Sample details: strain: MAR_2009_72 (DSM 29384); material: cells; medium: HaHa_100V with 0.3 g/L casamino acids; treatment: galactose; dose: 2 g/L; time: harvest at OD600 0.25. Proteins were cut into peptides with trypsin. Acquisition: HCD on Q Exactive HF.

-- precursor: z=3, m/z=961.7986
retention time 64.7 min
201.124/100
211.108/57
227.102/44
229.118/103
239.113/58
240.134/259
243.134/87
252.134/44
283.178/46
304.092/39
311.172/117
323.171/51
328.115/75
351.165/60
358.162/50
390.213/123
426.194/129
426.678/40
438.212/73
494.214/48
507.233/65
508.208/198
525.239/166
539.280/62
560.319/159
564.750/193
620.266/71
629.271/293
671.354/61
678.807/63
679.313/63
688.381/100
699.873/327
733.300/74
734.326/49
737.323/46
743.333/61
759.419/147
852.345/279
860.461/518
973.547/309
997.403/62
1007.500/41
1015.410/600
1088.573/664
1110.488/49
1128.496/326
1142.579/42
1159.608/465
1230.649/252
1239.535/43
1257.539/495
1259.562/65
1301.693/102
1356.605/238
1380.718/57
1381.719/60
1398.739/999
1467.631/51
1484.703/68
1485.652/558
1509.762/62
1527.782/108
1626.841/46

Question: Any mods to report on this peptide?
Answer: No, nothing to report.

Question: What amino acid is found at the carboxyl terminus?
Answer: K, lysine.

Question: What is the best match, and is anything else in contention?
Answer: THGAASPDDYIEVEPAAADITAQGLGWK
Confidence in the match: 99%

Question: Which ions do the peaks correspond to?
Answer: EV-CO internal = 201.12, EV-H2O internal = 211.11, EP internal = 227.10, EV internal = 229.12, b2 = 239.11, PAA internal = 240.13, IE internal = 243.13, PAAA internal = 311.17, PDD internal = 328.12, EVE internal = 358.16, y3 = 390.21, b9++ = 426.68, b5 = 438.21, b6-H2O = 507.23, b10++ = 508.21, b6 = 525.24, PAAADI internal = 539.28, y5 = 560.32, b11++ = 564.75, b12-H2O++ = 620.27, b12++ = 629.27, y6-NH3 = 671.35, b13++ = 678.81, b13++ 13C = 679.31, y6 = 688.38, y14++ = 699.87, PDDYIE internal = 733.30, b14-H2O++ = 734.33, b8 = 737.32, b14++ = 743.33, y7 = 759.42, b9 = 852.35, y8 = 860.46, y9 = 973.55, b10-H2O = 997.40, b10 = 1015.41, y10 = 1088.57, b11-H2O = 1110.49, b11 = 1128.50, y11-NH3 = 1142.58, y11 = 1159.61, y12 = 1230.65, b12-H2O = 1239.54, b12 = 1257.54, y13 = 1301.69, b13 = 1356.61, y14-H2O = 1380.72, y14-NH3 = 1381.72, y14 = 1398.74, b14-H2O = 1467.63, b14 = 1485.65, y15-H2O = 1509.76, y15 = 1527.78, y16 = 1626.84

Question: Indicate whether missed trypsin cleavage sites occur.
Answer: No site was missed.

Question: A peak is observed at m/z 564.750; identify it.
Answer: m/z 564.750 = b11++; the first 11 residues (THGAASPDDYI), charge 2+.

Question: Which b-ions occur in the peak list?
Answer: b2, b5, b6, b8, b9, b10, b11, b12, b13 and b14.